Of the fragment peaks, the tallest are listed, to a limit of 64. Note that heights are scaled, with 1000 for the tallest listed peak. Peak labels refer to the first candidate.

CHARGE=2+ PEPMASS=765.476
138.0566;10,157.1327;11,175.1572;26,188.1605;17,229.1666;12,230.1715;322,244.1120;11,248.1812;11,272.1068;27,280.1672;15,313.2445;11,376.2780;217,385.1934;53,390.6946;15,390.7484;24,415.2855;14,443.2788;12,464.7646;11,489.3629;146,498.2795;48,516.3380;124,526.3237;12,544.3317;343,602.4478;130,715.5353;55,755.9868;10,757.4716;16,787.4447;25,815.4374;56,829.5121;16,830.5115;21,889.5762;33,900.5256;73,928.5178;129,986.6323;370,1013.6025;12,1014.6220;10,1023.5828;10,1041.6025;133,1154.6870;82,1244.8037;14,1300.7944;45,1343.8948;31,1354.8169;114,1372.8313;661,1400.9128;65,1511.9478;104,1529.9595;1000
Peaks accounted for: tag ion at 230.1715, int. PC(+71.04)-CO at 244.1120, int. PC(+71.04) at 272.1068, y1 at 376.2780, int. PC(+71.04)I at 385.1934, b6(2+) at 464.7646, y2 at 489.3629, int. PC(+71.04)II at 498.2795, a3 at 516.3380, b3-H2O at 526.3237, b3 at 544.3317, y3 at 602.4478, y4 at 715.5353, b5 at 815.4374, y5 at 889.5762, a6 at 900.5256, b6 at 928.5178, y6 at 986.6323, a7 at 1013.6025, b7-H2O at 1023.5828, b7 at 1041.6025, b8 at 1154.6870, y7 at 1343.8948, y8 at 1400.9128, prec at 1529.9595
Putative peptide: EGK(+229.16)PC(+71.04)IIIK(+229.16) (confidence 99%)
Monoisotopic mass: 1528.9417 Da
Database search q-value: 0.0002
Measured neutral mass: 1528.937 Da
Order not shown by the fragments: none

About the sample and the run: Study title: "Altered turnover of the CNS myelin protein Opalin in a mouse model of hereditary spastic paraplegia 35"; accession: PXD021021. The sample material stems from Mus musculus. Sample details: material: brain myelin; mixed conditions: wild type and FA2H knockout at 6, 13 and 17 months. The protein sample was treated with trypsin for digestion. MS/MS acquired on LTQ Orbitrap Velos. Peaks come from MaxQuant's processed lists, in which most multiply charged fragments are given as 1+.